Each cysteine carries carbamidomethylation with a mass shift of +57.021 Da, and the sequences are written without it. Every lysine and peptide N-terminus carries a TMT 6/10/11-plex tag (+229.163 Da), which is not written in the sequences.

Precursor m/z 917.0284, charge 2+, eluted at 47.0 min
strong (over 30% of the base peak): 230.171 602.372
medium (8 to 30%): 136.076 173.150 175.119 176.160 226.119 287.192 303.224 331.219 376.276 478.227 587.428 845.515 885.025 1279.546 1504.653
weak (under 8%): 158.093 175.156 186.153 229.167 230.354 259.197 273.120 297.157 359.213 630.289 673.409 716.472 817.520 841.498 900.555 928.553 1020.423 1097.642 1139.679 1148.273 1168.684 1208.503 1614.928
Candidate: KEEM[+15.9949]PAAPEK (99%)
Modifications: oxidation on M4
Chemical formula: C72[13C]12H140N15[15N]3O24S
Calculated mass: 1832.0322 Da
Mass error: +5.5 ppm
Explained intensity: 45%
Bond coverage: 7 of 9
Taxon: Mus musculus
Observed mass: 1832.042 Da
Order taken from the database: P5-A6, P8-E9
Peaks accounted for: 230.171 is whole tag; 376.276 is y1; 587.428 is b1; 602.372 is y3; 673.409 is y4; 716.472 is b2; 817.520 is a3; 841.498 is y6; 845.515 is b3; 885.025 is parent-CH4SO^2; 928.553 is b4-CH4SO
Another precursor seems to contribute: TPQASTYSYETSDR (2+, m/z 917.94): 175.119 is y1; 478.227 is y4; 1020.423 is y8; 1208.503 is y10; 1279.546 is y11; 1504.653 is y13

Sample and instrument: The material is from Mus musculus. Sample details: material: spinal cord, Triton X-100 insoluble fraction; extract: 0.5% Triton X-100 insoluble fraction. Proteins were subjected to digestion with trypsin. MS/MS acquired on Orbitrap Fusion Lumos.